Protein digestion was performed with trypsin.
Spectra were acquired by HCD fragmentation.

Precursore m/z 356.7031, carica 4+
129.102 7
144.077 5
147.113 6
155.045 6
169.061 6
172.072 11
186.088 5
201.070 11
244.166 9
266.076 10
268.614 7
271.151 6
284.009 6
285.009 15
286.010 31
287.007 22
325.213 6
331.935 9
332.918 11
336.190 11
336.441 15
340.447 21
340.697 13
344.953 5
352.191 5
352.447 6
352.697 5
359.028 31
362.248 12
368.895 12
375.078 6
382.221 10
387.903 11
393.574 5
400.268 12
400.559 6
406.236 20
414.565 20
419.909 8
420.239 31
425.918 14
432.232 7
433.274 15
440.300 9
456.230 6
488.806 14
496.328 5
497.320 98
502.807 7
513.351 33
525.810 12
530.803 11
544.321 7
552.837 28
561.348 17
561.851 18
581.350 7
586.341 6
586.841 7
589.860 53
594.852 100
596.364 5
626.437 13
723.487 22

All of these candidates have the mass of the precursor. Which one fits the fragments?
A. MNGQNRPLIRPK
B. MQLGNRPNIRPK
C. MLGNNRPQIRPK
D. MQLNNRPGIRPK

A, peptide MNGQNRPLIRPK. Count the b and y ions that match: 13 for A, 5 for B, 5 for C and 5 for D.

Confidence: 99%
Assignments:
mz,ion
129.10,y1-H2O
147.11,y1
244.17,y2
352.45,prec-NH3++++
352.70,prec-NH3++++ isotope
362.25,y6++
393.57,y10+++
400.27,y3
440.30,y7++
456.23,b8++
488.81,y8-NH3++
496.33,y4-NH3
497.32,y8++
513.35,y4
552.84,y9-NH3++
561.35,y9++
561.85,y9++ isotope
581.35,y10-NH3++
589.86,y10++
626.44,y5
723.49,y6